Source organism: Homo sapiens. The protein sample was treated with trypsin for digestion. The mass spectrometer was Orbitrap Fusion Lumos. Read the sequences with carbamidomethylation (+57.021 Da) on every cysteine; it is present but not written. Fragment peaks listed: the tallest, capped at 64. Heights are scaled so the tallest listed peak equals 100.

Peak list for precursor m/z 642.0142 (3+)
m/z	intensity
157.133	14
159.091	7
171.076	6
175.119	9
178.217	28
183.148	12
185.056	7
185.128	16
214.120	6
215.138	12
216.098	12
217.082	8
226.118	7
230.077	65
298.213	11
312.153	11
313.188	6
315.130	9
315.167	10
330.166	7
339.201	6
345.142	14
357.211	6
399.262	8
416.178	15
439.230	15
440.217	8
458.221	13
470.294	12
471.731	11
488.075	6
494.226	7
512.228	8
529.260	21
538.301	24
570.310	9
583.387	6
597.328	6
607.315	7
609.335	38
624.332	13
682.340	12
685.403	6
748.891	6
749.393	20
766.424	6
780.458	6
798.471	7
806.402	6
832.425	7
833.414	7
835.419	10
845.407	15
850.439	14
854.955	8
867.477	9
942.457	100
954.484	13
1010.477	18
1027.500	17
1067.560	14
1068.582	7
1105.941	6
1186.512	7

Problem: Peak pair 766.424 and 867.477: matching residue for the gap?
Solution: It works out to 101.053, which fits threonine (T) (residue mass 101.048).

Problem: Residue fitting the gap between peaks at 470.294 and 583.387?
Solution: The gap comes to 113.093. The residue that fits is leucine or isoleucine (L/I), residue mass 113.084.

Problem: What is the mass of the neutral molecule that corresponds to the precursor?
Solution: 1923.021 Da, found by subtracting 1.00728 from the m/z and multiplying the difference by 3.

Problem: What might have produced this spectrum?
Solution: DKLILQSVCTR[Deamidated]AVTYR
Probability: 90%

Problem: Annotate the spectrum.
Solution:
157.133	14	?
159.091	7	?
171.076	6	?
175.119	9	y1
178.217	28	?
183.148	12	?
185.056	7	?
185.128	16	?
214.120	6	?
215.138	12	?
216.098	12	?
217.082	8	?
226.118	7	b2-H2O
230.077	65	?
298.213	11	?
312.153	11	?
313.188	6	?
315.130	9	?
315.167	10	internal-QSV
330.166	7	?
339.201	6	b3-H2O
345.142	14	?
357.211	6	b3
399.262	8	?
416.178	15	?
439.230	15	y3
440.217	8	?
458.221	13	?
470.294	12	b4
471.731	11	?
488.075	6	?
494.226	7	?
512.228	8	?
529.260	21	?
538.301	24	y4
570.310	9	?
583.387	6	b5
597.328	6	?
607.315	7	y10++
609.335	38	y5
624.332	13	?
682.340	12	?
685.403	6	?
748.891	6	?
749.393	20	y6-NH3
766.424	6	y6
780.458	6	b7-H2O
798.471	7	b7
806.402	6	?
832.425	7	?
833.414	7	?
835.419	10	?
845.407	15	?
850.439	14	y7-NH3
854.955	8	?
867.477	9	y7
942.457	100	?
954.484	13	?
1010.477	18	y8-NH3
1027.500	17	y8
1067.560	14	?
1068.582	7	?
1105.941	6	?
1186.512	7	?

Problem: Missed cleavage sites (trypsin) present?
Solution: The missed-cleavage count is 1, with no cut after K2.

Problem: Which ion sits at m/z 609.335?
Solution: It is y5 at m/z 609.335: the last 5 residues (AVTYR), charge 1+.

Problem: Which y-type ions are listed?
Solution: y1, y3, y4, y5, y6, y7, y8 and y10.